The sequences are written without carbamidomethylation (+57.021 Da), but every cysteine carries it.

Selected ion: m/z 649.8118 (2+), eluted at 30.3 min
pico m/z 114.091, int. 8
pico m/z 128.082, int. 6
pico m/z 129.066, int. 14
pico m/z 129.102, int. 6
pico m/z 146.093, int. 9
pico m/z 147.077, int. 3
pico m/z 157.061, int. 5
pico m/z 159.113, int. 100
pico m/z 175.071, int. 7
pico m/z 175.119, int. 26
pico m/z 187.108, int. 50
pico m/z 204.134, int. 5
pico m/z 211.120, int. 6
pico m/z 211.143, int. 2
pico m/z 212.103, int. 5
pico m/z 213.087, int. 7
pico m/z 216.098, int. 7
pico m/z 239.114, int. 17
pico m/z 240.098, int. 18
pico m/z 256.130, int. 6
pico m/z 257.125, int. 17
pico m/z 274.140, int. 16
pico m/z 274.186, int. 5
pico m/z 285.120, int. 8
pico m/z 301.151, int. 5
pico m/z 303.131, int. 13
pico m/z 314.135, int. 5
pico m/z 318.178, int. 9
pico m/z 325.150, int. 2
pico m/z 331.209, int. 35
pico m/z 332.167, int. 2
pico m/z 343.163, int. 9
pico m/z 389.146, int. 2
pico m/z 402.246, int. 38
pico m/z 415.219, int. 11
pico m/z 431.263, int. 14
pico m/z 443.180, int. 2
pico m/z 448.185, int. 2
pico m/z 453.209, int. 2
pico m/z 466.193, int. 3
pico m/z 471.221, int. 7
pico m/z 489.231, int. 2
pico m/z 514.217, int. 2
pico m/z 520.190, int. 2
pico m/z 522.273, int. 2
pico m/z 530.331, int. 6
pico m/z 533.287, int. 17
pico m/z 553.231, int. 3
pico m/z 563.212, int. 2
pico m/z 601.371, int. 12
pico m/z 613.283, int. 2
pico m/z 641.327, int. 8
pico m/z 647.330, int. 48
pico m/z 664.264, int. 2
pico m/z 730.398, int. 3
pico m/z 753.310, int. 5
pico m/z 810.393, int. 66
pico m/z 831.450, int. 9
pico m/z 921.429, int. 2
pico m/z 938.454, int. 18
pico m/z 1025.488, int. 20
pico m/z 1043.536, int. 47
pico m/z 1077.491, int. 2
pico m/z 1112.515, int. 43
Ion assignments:
ion	m/z
internal-AG	129.066
internal-SS-CO	147.077
internal-SS-H2O	157.061
a(2)	159.113
internal-SS	175.071
y(1)	175.119
b(2)	187.108
internal-SQ	216.098
b(3)-H2O	256.130
b(3)	274.140
y(2)	274.186
internal-SSQ-H2O	285.120
internal-SSQ	303.131
y(3)	331.209
b(4)-H2O	343.163
y(4)	402.246
internal-SSQY	466.193
b(5)-H2O	471.221
b(5)	489.231
y(5)	533.287
y(6)	647.330
y(7)	810.393
y(8)-NH3	921.429
y(8)	938.454
y(9)	1025.488
y(10)	1112.515
Match: SVSSQYNMAGVR
Est. probability: 99%
Mods: none
Formula: C53H87N17O19S
Calculated monoisotopic mass: 1297.6085 Da
Matched intensity: 68%
Bond coverage: 10 of 11
Protein: Methylosome subunit pICln (CLNS1A, P54105)
Residues: 195-206
Species: Homo sapiens
Measured neutral mass: 1297.609 Da
Residues whose order the peaks leave open: S1-V2

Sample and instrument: Origin (species): Homo sapiens. The technique used to fragment the peptides was HCD.